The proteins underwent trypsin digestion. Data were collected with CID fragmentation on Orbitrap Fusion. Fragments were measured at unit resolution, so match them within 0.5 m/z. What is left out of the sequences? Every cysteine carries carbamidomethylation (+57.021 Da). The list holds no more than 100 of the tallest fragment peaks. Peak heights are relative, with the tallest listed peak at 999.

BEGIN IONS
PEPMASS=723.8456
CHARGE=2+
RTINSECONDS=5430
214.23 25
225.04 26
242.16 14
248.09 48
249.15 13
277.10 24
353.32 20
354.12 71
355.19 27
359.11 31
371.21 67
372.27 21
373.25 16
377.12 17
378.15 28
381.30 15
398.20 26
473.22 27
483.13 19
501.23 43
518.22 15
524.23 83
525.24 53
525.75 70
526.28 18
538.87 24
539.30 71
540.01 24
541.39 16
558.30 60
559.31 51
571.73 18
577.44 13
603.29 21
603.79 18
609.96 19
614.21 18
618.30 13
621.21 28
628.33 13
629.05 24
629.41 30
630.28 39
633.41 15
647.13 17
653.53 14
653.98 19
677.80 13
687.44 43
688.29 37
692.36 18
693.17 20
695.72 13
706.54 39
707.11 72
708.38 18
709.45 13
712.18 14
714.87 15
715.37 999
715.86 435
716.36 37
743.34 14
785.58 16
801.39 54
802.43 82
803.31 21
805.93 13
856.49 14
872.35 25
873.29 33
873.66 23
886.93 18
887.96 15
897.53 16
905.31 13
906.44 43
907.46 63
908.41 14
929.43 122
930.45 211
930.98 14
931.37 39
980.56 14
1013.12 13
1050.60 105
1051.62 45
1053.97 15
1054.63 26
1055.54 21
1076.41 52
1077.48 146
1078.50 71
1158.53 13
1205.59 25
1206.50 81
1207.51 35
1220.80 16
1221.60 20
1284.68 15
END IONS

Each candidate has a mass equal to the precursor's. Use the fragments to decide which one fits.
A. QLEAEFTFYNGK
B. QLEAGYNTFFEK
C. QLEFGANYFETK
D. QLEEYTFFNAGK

The peptide is QLEFGANYFETK (C).

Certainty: 99%
Marked peaks: {"a2": 214.23, "b2-NH3": 225.04, "y2": 248.09, "b3-NH3": 354.12, "y3-H2O": 359.11, "b3": 371.21, "b3 13C": 372.27, "b4-NH3": 501.23, "y4": 524.23, "y9++": 538.87, "b5-NH3": 558.30, "y10++": 603.29, "y5": 687.44, "y6": 801.39, "y7": 872.35, "b8-NH3": 906.44, "y8": 929.43, "y9": 1076.41, "y10": 1205.59}